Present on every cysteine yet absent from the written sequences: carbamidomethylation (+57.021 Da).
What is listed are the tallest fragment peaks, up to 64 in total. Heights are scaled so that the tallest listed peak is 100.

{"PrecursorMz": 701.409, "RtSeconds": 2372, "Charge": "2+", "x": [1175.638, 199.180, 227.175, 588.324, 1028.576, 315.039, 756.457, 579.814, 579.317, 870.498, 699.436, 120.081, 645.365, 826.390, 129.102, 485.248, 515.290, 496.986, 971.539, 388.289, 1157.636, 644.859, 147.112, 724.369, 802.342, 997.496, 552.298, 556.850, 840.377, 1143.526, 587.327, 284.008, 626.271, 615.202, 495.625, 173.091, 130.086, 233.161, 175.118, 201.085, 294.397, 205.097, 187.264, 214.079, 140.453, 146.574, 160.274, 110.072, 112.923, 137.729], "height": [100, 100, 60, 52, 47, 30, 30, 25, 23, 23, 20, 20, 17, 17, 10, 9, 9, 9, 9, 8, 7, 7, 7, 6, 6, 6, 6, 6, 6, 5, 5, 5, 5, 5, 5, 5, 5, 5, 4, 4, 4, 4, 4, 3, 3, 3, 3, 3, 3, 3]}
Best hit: IIFGTNGPVDLKK
Est. probability: 99%
Molecular formula: C65H108N16O18; Calculated monoisotopic mass: 1400.8028 Da; Explained intensity: 74%; Protein match: Caspase-3 (CASP3, P42574); Organism: Homo sapiens; Order not fixed by the main ion series: P8-D10, L11-K12
Assigned peaks: 1175.638 = y11, 199.180 = a2, 227.175 = b2, 588.324 = y11++, 1028.576 = y10, 756.457 = y7, 579.814 = y11-NH3++, 579.317 = y11-H2O++, 870.498 = y8, 699.436 = y6, 120.081 = Imm-F, 129.102 = y1-H2O, 971.539 = y9, 388.289 = y3, 1157.636 = y11-H2O, 644.859 = y12++, 147.112 = y1, 997.496 = b10-NH3, 130.086 = y1-NH3, 205.097 = internal FG

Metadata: The specimen is from Homo sapiens. These are HCD spectra.